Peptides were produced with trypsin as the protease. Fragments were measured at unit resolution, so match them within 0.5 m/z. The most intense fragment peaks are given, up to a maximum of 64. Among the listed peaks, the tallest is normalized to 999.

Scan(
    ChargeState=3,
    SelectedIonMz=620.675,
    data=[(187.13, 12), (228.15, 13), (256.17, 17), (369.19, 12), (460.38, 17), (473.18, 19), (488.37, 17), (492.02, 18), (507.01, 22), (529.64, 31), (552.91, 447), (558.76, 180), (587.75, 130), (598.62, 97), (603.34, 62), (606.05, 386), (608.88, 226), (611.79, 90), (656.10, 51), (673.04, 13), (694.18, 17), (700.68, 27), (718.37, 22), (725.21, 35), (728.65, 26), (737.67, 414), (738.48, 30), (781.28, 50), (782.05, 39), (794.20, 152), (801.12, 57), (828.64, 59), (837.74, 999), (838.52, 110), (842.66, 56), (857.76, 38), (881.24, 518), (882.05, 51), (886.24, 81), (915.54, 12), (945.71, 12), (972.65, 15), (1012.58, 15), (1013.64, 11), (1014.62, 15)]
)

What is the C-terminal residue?
That is lysine (K).

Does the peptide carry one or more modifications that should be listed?
No reportable modification.

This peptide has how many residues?
Peptide length = 16 residues.

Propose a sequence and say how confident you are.
  VSSIYDHLVKEESLIK (prob. 0.99)

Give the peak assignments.
718.37 y6, 598.62 y10++, 656.10 y11++, 737.67 y12++, 794.20 y13++, 837.74 y14++, 558.76 y14+++, 881.24 y15++, 587.75 y15+++, 915.54 b8, 1014.62 b9, 801.12 b14++, 857.76 b15++, 552.91 y14-H2O+++